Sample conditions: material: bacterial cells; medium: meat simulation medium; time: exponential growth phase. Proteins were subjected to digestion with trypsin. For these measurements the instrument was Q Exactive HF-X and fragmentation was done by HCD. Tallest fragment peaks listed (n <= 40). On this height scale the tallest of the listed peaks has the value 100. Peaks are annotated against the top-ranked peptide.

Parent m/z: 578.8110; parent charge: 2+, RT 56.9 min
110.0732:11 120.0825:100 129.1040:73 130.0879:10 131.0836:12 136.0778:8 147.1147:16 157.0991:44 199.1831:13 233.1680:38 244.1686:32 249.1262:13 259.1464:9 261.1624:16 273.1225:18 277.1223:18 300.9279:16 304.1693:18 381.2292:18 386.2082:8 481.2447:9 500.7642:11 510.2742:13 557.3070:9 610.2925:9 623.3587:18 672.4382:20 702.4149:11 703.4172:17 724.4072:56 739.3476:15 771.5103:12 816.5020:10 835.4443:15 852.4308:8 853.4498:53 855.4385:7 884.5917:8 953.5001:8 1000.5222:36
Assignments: y1 +K 147.1147, y2 +P 244.1686, y3 +H 381.2292, y4 +E 510.2742, y5 +L 623.3587, y6 +T 724.4072, y7 +E 853.4498, y8 +F 1000.5222, y8++ 500.7642, b1 +(carb)-L 157.0991, b2 +F 304.1693, y1-NH3 130.0879, y7-H2O 835.4443, a1 129.1040, internal-FE-CO 249.1262, internal-FE 277.1223, internal-TLEH 481.2447, Imm-H 110.0732, Imm-F 120.0825
Top candidate: (carb)-LFETLEHPK
Conf.: likely